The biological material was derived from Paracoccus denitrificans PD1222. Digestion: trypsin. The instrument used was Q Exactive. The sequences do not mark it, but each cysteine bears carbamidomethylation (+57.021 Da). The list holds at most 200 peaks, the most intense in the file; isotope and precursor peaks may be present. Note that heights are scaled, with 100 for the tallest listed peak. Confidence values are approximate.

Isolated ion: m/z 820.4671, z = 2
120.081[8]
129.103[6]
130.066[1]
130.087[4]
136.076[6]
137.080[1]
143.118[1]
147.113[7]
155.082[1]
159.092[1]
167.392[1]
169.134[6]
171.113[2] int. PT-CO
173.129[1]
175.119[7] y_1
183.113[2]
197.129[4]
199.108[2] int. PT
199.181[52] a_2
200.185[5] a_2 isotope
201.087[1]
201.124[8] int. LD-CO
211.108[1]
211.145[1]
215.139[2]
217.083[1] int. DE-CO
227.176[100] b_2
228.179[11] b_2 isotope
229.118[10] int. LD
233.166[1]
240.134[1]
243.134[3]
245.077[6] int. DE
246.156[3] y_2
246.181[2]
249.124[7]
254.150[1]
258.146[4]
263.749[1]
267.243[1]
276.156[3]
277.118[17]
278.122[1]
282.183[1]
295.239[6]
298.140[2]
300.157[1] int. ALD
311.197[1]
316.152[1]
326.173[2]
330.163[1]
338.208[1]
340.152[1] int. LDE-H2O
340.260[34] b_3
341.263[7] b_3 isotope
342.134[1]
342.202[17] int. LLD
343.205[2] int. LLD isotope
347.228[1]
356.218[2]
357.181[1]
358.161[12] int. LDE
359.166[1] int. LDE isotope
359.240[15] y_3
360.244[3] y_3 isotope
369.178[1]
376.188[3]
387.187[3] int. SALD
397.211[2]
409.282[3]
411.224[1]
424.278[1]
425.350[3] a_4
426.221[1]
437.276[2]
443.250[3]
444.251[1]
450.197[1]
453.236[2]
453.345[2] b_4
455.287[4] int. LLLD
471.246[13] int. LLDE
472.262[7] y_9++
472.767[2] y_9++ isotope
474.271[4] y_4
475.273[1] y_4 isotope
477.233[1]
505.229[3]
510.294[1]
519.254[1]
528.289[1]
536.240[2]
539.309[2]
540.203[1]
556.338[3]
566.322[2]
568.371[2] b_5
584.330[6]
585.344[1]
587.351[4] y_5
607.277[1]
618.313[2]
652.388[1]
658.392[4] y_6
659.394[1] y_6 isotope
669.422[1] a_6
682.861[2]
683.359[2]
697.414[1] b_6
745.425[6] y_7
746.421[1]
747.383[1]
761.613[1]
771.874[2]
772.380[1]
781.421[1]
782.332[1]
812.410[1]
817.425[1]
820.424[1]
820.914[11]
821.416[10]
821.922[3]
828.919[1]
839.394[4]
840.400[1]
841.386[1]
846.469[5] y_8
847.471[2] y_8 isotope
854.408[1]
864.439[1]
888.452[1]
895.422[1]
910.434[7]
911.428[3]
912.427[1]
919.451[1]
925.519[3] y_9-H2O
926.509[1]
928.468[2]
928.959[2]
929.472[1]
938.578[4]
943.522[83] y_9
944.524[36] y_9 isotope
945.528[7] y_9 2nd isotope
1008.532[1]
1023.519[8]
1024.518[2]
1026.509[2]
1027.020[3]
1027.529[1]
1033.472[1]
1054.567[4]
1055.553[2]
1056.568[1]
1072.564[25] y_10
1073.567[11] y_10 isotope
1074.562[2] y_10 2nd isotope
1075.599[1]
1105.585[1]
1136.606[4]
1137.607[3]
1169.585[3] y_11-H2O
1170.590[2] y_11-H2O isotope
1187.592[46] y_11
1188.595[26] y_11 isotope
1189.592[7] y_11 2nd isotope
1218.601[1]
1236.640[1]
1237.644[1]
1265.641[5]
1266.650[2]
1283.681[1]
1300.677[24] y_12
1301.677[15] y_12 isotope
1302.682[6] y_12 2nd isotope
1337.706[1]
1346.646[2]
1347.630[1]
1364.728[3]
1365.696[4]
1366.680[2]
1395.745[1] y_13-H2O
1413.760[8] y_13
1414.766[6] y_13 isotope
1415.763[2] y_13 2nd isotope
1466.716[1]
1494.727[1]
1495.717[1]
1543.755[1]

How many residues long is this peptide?
The peptide has 15 residues.

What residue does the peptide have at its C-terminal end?
Arginine, R.

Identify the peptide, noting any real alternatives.
LLLLDEPTSALDLAR (almost certain, 99%)

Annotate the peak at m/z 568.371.
The peak at m/z 568.371 belongs to b_5, i.e. the first 5 residues (LLLLD), charge 1+.

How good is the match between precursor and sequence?
m/z (calc) = 820.4669; error = +0.2 ppm.

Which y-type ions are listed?
y1, y2, y3, y4, y5, y6, y7, y8, y9, y10, y11, y12 and y13.

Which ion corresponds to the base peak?
The ion at m/z 227.176 is b_2, corresponding to the first 2 residues (LL), charge 1+.